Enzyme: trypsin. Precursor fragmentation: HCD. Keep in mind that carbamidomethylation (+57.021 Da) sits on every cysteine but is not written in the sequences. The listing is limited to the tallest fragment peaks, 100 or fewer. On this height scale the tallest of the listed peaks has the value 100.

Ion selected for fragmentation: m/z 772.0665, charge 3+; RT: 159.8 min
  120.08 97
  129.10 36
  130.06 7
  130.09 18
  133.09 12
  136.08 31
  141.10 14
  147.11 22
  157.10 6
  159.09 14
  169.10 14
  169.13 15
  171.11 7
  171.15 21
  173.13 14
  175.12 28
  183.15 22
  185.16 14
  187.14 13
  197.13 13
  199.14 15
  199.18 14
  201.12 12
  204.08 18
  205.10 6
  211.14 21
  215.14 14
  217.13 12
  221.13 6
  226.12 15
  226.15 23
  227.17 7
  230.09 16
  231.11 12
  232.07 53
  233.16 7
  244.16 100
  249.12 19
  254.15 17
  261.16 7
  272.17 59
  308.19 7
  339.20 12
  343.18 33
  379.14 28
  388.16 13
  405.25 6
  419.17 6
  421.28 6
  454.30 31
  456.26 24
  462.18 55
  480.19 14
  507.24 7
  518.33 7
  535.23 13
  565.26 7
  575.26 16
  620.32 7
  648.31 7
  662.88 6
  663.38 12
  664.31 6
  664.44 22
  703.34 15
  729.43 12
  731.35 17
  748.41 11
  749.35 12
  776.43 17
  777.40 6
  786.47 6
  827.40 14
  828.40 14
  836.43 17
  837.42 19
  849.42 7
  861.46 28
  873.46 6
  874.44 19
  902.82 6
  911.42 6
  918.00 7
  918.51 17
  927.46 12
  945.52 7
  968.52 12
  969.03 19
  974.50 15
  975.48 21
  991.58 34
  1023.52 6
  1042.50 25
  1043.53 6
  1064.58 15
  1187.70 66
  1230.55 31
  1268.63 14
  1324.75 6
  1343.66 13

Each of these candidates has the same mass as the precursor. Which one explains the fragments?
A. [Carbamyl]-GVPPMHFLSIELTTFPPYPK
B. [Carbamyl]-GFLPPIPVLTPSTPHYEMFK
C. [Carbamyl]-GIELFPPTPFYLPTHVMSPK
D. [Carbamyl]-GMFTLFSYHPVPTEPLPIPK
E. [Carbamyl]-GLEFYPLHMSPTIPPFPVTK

D = [Carbamyl]-GMFTLFSYHPVPTEPLPIPK. Matched ions (b and y): 3 for A, 1 for B, 2 for C, 14 for D and 1 for E.

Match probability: 99%
Ions assigned: 244.16 [y2+] | 120.08 [imm F] | 1187.70 [y11+] | 462.18 [b4-H2O+] | 232.07 [b2+] | 129.10 [y1-H2O+] | 991.58 [y9+] | 454.30 [y4+] | 136.08 [imm Y] | 379.14 [b3+] | 861.46 [y15++] | 226.15 [y2-H2O+] | 147.11 [y1+] | 664.44 [y6+] | 969.03 [y17++ isotope] | 204.08 [a2+] | 130.09 [y1-NH3+] | 575.26 [b5-H2O+] | 480.19 [b4+] | 388.16 [SYH internal] | 535.23 [FSYH internal] | 968.52 [y17++] | 918.00 [y16++] | 308.19 [PLP internal] | 518.33 [PLPIP internal] | 662.88 [y12++] | 421.28 [PLPI internal] | 1324.75 [y12+]